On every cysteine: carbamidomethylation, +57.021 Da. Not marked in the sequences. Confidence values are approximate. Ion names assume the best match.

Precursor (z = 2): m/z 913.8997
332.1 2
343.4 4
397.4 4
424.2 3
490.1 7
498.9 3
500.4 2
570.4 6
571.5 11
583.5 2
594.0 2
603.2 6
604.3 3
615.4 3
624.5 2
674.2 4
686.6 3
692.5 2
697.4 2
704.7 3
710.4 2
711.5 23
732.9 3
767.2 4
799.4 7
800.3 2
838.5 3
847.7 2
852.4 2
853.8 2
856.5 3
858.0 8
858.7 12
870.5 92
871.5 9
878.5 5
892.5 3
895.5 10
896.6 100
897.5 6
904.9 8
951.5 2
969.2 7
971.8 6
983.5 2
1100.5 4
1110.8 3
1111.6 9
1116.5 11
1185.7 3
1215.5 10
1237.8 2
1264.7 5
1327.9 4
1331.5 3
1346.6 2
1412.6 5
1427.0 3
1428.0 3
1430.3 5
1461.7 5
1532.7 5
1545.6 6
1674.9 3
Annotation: y_3 +DEK[+6.0201] 397.4; y_5 +QV 624.5; y_6 +S 711.5; y_7 +F 858.7; y_9 +EL 1100.5; y_10 +D 1215.5; y_11 +M 1346.6; y_12 +D 1461.7; y_13 +A 1532.7; b_7 856.5; b_9 +LF 1116.5; b_11 +SQ 1331.5; b_13 +VD 1545.6; b_14 +E 1674.9; b_8-H2O 951.5; b_12-H2O 1412.6; p-H2O++ 904.9
Assignment: YMADMDELFSQVDEK[+6.0201], probability 99%
Chemical formula: C72[13C]6H117N17O29S2 | Theoretical neutral mass: 1825.7846 Da | Mass error: +0.1 ppm | Explained intensity: 22% | Cleavages seen: 13 of 14 | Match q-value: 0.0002 | Organism: Mus musculus

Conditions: The sample was obtained from Mus musculus. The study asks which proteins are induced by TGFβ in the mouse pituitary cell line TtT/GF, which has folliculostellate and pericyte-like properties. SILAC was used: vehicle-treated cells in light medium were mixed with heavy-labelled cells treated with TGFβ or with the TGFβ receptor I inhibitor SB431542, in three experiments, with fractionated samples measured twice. Experimental condition: strain: TtT/GF; material: cultured cells; silac mix: vehicle (light) and TGFβ (heavy); fraction: fraction 1. The sample was digested using trypsin. Instrument | LTQ Orbitrap. Low-resolution MS/MS; allow 0.5 m/z on fragment masses.